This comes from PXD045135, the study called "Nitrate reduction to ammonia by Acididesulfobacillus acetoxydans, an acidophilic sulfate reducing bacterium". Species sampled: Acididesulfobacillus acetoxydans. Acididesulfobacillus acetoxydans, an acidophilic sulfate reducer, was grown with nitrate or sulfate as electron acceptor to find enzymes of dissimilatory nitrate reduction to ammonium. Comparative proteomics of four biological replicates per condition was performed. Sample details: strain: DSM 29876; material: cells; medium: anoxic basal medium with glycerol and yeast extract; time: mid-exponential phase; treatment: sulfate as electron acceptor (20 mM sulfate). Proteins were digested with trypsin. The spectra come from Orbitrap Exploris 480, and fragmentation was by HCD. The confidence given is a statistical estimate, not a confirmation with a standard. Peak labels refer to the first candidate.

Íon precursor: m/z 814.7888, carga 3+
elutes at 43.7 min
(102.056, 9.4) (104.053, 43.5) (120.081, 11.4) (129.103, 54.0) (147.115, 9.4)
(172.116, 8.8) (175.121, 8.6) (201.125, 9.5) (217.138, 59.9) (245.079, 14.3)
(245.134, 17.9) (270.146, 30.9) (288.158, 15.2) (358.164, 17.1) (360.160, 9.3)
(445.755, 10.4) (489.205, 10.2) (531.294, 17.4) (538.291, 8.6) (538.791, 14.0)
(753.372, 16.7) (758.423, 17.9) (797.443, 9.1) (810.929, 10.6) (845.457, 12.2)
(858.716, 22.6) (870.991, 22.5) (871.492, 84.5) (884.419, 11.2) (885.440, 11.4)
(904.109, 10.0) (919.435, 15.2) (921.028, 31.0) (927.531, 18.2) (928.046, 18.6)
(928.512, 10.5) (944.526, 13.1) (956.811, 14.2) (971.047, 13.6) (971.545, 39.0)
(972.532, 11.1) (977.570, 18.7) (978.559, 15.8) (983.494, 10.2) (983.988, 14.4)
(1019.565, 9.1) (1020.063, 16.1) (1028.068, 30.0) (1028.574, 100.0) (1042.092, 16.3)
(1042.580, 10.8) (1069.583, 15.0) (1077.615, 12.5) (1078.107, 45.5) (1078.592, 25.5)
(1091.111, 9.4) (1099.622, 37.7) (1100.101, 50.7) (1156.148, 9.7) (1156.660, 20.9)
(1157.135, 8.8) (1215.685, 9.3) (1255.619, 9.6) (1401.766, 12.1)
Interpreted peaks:
147.115,y1
1401.766,y13
871.492,y16++
921.028,y17++
977.570,y18++
1042.092,y19++
1156.148,y21++
245.134,b2
360.160,b3
489.205,b4
129.103,y1-H2O
201.125,y2-NH3
217.138,a2
358.164,int(LDE)
102.056,imm. E
104.053,imm. M
1156.660,y21++ 13C
Leading candidate: MLDELVNLIADLKEKEAVEAAK
Conf.: 0.90
Runners-up: SSLVNSLLGEERVIVSNIPGTTR at M+1 (confidence 0.05)
Another sequence also explains some of the peaks.
Modifications: none
Elemental formula: C107H184N26O36S
Calculated mass: 2441.3087 Da
Precursor error: +14.7 ppm
Intensity explained: 33%
From protein: Cobalamin (Vitamin B12)-binding domain protein (DEACI_1424, A0A8S0WX69)
Protein positions: 1-22
Order taken from the database: N7-I9, A10-A21